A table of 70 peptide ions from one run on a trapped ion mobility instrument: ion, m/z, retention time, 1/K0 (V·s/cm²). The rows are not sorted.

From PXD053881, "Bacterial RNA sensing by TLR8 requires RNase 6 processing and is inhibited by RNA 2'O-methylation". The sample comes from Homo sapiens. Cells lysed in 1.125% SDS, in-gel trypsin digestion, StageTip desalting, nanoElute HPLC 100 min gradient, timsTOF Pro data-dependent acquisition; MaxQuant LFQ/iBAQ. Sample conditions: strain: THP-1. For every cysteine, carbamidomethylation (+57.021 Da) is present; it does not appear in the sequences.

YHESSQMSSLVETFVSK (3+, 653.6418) RT 69.7 min; 1/K0 = 0.849
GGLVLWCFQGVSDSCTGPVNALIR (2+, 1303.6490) RT 89.0 min; 1/K0 = 1.336
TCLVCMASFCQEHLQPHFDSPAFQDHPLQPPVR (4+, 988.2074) RT 75.3 min; 1/K0 = 1.062
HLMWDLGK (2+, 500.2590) RT 44.9 min; 1/K0 = 0.852
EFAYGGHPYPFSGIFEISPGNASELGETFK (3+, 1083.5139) RT 87.7 min; 1/K0 = 1.117
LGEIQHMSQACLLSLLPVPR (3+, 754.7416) RT 86.4 min; 1/K0 = 0.908
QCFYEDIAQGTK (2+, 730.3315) RT 44.9 min; 1/K0 = 0.995
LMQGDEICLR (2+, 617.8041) RT 43.0 min; 1/K0 = 0.914
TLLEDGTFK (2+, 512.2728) RT 41.8 min; 1/K0 = 0.853
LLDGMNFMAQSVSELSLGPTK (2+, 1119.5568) RT 89.2 min; 1/K0 = 1.241
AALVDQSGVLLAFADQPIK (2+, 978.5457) RT 85.8 min; 1/K0 = 1.172
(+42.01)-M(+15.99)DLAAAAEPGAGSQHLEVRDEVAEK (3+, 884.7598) RT 52.0 min; 1/K0 = 1.041
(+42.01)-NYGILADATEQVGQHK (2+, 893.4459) RT 66.4 min; 1/K0 = 1.166
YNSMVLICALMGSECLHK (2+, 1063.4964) RT 84.9 min; 1/K0 = 1.315
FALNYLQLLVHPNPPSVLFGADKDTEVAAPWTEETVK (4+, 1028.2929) RT 90.8 min; 1/K0 = 1.006
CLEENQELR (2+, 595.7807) RT 15.3 min; 1/K0 = 0.913
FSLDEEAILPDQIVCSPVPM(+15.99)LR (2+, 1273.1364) RT 87.6 min; 1/K0 = 1.305
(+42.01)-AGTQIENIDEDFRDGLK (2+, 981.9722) RT 67.8 min; 1/K0 = 1.178
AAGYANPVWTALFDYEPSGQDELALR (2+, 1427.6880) RT 91.8 min; 1/K0 = 1.407
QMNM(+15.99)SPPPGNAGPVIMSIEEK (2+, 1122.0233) RT 66.0 min; 1/K0 = 1.209
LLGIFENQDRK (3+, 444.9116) RT 45.8 min; 1/K0 = 0.744
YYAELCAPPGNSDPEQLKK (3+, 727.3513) RT 42.2 min; 1/K0 = 0.880
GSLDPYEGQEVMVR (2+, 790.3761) RT 51.3 min; 1/K0 = 1.011
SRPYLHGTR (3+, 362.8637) RT 2.9 min; 1/K0 = 0.714
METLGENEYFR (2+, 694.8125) RT 49.8 min; 1/K0 = 0.965
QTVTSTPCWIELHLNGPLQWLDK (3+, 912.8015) RT 88.6 min; 1/K0 = 1.009
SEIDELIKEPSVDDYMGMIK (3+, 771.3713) RT 83.1 min; 1/K0 = 0.887
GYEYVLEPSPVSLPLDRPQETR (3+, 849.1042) RT 73.8 min; 1/K0 = 0.925
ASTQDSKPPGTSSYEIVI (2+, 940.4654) RT 58.8 min; 1/K0 = 1.109
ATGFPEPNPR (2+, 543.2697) RT 23.8 min; 1/K0 = 0.845
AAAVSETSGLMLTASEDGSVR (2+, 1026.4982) RT 60.4 min; 1/K0 = 1.161
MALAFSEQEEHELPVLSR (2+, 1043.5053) RT 71.2 min; 1/K0 = 1.262
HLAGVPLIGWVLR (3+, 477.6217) RT 84.7 min; 1/K0 = 0.815
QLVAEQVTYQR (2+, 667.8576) RT 31.4 min; 1/K0 = 0.943
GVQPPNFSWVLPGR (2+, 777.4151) RT 80.5 min; 1/K0 = 1.004
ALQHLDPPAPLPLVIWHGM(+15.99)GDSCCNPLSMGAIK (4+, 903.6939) RT 84.7 min; 1/K0 = 0.937
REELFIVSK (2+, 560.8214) RT 33.5 min; 1/K0 = 0.869
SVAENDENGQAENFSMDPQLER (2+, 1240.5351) RT 52.8 min; 1/K0 = 1.253
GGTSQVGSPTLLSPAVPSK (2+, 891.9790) RT 52.1 min; 1/K0 = 1.111
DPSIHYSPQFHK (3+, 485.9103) RT 24.7 min; 1/K0 = 0.722
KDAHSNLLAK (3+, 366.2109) RT 6.0 min; 1/K0 = 0.721
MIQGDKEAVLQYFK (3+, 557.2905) RT 60.8 min; 1/K0 = 0.836
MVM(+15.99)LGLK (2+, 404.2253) RT 35.8 min; 1/K0 = 0.747
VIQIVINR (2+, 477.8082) RT 42.7 min; 1/K0 = 0.826
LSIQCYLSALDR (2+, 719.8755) RT 81.3 min; 1/K0 = 0.995
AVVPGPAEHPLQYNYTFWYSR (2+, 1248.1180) RT 74.6 min; 1/K0 = 1.299
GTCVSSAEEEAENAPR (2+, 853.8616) RT 29.7 min; 1/K0 = 1.051
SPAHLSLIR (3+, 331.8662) RT 23.5 min; 1/K0 = 0.715
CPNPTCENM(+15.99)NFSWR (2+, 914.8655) RT 42.5 min; 1/K0 = 1.056
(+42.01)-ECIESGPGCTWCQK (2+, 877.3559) RT 44.2 min; 1/K0 = 1.047
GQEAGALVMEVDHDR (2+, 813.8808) RT 40.5 min; 1/K0 = 1.100
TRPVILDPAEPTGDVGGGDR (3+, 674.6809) RT 42.8 min; 1/K0 = 0.861
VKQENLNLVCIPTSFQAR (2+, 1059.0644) RT 68.1 min; 1/K0 = 1.205
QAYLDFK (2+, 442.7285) RT 37.5 min; 1/K0 = 0.794
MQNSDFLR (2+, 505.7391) RT 26.5 min; 1/K0 = 0.835
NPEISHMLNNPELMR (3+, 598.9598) RT 57.2 min; 1/K0 = 0.847
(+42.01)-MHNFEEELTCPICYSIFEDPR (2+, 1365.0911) RT 89.4 min; 1/K0 = 1.330
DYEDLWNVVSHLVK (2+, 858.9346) RT 91.7 min; 1/K0 = 1.103
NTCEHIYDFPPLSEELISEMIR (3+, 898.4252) RT 90.3 min; 1/K0 = 0.968
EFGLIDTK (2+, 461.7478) RT 45.0 min; 1/K0 = 0.803
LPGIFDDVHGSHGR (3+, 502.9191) RT 36.1 min; 1/K0 = 0.806
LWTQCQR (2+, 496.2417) RT 13.3 min; 1/K0 = 0.823
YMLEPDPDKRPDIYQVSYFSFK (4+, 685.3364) RT 76.2 min; 1/K0 = 0.904
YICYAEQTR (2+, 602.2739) RT 17.9 min; 1/K0 = 0.896
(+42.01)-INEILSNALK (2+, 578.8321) RT 76.7 min; 1/K0 = 0.917
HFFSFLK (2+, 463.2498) RT 55.1 min; 1/K0 = 0.857
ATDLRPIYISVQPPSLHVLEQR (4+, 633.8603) RT 75.6 min; 1/K0 = 0.923
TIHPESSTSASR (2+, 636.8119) RT 5.9 min; 1/K0 = 0.913
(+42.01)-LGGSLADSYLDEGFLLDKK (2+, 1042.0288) RT 85.1 min; 1/K0 = 1.297
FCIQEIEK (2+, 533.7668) RT 45.0 min; 1/K0 = 0.898